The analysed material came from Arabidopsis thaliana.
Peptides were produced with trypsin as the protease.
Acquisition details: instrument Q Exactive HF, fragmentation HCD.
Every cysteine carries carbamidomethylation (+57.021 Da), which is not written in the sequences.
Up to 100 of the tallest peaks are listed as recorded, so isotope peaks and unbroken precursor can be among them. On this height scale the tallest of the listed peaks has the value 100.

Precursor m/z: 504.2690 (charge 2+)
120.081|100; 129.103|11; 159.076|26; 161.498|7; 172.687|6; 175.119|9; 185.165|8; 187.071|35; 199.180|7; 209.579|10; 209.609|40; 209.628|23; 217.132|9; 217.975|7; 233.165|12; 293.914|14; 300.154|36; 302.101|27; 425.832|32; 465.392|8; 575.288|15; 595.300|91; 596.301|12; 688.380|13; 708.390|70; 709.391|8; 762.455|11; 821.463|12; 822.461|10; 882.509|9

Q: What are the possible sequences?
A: DALISWFR, very high, 98%

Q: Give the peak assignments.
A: 120.081: immonium F; 159.076: a2+; 175.119: y1+; 187.071: b2+; 300.154: b3+; 595.300: y4+; 596.301: y4+ iso1; 708.390: y5+; 709.391: y5+ iso1; 821.463: y6+; 822.461: y6+ iso1

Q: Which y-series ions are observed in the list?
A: y1, y4, y5 and y6.

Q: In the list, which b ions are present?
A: b2 and b3.

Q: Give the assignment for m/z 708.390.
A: Peak m/z 708.390 -> y5+: the last 5 residues (ISWFR), charge 1+.